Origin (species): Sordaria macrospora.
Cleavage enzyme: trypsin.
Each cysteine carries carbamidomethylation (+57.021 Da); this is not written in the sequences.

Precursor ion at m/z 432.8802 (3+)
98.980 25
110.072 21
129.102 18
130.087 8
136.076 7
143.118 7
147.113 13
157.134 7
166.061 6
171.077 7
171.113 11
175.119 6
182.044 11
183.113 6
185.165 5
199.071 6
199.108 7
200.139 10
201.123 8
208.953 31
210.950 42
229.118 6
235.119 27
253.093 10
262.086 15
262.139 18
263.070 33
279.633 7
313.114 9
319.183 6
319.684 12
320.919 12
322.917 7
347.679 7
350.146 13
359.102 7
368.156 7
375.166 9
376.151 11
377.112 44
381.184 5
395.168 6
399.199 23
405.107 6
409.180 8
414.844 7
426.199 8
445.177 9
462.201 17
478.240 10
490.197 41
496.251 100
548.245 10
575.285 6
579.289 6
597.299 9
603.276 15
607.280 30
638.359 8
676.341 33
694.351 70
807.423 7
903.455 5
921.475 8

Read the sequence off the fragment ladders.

Neutral precursor mass: 1295.619 Da, from m/z 432.8802 at charge 3+.

Here is the y series, read from the C-terminus and starting from water plus a proton (19.018):
y1 147.113: +128.095 = K
y2 262.139: +115.026 = D
y3 399.199: +137.060 = H
y4 496.251: +97.052 = P
y5 597.299: +101.048 = T
y6 694.351: +97.052 = P
y8 921.475: +227.124 = possibly A + R, or L/I + N, or Q + V (order not shown)
Delta (MH+ - last y): 375.15 = a gap, not read here

From the N-terminus, the b series, with one proton (1.007) as its origin:
b2 229.118: +228.111 = possibly D + L/I, or E + V, or M + P (order not shown)
b3 376.151: +147.033 = M(+15.99)
b4 490.197: +114.046 = N
b5 603.276: +113.079 = L/I

The steps fix [228.111]M[Oxidation]NLPTPHDK, where a mass stands for residues that they leave open. I and L are not distinguished.

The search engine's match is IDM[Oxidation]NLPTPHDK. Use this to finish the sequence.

- ID: calculated 228.111, observed 228.111
Total: 1295.618 Da calculated, 1295.619 Da from the precursor.

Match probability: 99%
Fragment ions: 110.072: immonium H, 129.102: y1-18, 130.087: y1-17, 147.113: y1, 171.113: PT-28 internal, 199.108: PT internal, 201.123: a2, 229.118: b2, 235.119: PH internal, 253.093: HD internal, 262.086: M[Oxidation]N internal, 262.139: y2, 263.070: DM[Oxidation] internal, 347.679: y6(2+), 350.146: PHD internal, 376.151: b3, 377.112: DM[Oxidation]N internal, 381.184: y3-18, 399.199: y3, 426.199: b4-64, 462.201: a4, 478.240: y4-18, 490.197: b4, 496.251: y4, 548.245: PTPHD internal, 575.285: a5, 579.289: y5-18, 597.299: y5, 603.276: b5, 676.341: y6-18, 694.351: y6, 921.475: y8